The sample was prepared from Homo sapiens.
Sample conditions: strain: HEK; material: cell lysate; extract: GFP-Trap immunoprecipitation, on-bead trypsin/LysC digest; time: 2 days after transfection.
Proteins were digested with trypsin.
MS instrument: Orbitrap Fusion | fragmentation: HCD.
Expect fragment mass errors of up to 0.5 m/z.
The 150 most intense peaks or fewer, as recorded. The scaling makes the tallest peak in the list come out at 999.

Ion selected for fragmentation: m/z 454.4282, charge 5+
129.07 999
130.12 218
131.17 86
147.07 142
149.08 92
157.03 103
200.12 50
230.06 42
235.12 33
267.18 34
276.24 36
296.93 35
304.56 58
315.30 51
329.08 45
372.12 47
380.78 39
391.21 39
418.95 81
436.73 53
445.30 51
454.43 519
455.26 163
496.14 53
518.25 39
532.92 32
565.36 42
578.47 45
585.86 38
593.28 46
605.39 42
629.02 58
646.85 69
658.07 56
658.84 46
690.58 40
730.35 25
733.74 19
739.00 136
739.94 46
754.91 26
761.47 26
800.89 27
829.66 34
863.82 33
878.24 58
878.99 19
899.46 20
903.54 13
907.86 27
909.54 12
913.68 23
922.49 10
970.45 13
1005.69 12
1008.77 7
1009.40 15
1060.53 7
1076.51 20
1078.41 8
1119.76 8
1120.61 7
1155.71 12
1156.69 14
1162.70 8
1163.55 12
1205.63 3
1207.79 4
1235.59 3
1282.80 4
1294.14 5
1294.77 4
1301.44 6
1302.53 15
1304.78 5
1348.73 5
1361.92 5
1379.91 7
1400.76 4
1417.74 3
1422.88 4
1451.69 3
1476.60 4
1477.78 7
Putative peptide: AKPSAAEHPSHGEGPARSEGPAK (very strong, 99%)
Modifications: none | Chemical formula: C95H150N32O33 | Theoretical neutral mass: 2267.1043 Da | Precursor error: +0.1 ppm | Bonds covered: 9 of 22 | Source protein: 3'-5' RNA nuclease TATDN2 (TATDN2, Q93075) | Neutral mass: 2267.105 Da
Identified fragments:
129.07  y1-H2O
147.07  y1
149.08  b3^2+
315.30  y3
372.12  y4
445.30  b9^2+
578.47  y12^2+
585.86  b12^2+
646.85  y13^2+
739.00  y15^2+